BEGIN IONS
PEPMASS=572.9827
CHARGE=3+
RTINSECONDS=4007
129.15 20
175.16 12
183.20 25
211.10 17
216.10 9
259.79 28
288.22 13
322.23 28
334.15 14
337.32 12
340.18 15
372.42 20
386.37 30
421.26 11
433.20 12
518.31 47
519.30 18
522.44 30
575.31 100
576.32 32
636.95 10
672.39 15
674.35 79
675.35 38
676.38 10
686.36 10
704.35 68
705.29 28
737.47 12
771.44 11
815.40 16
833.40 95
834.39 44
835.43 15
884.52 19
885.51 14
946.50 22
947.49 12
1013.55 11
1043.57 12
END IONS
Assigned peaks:
y1 +R	175.16
y2 +F	322.23
y3 +V	421.26
y3++	211.10
y4 +P	518.31
y4++	259.79
y6 +EG	704.35
y7 +E	833.40
y8 +I	946.50
y9 +P	1043.57
y9++	522.44
b6	674.35
b7 +P	771.44
b7++	386.37
b8 +I	884.52
b9 +E	1013.55
y6-H2O	686.36
y7-H2O	815.40
b5++ or y5++	288.22
y5 or b5	575.31
y4 iso1	519.30
b6 iso1	675.35
y6 iso1	705.29
y7 iso1	834.39
b8 iso1	885.51
y8 iso1	947.49
Proposed peptide: LKAFDVPIEEGPVFR
Estimated probability: 99%
Next best: none found
Precursor mass error: +0.9 ppm | Matched intensity: 78% | Species: Mus musculus

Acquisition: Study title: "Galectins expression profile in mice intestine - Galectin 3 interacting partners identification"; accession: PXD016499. Material from Mus musculus was analysed. The sample: strain: C57BL/6; material: jejunum enterocytes. Digestion was done with trypsin. Ions fragmented via HCD. Fragments were measured at unit resolution, so match them within 0.5 m/z.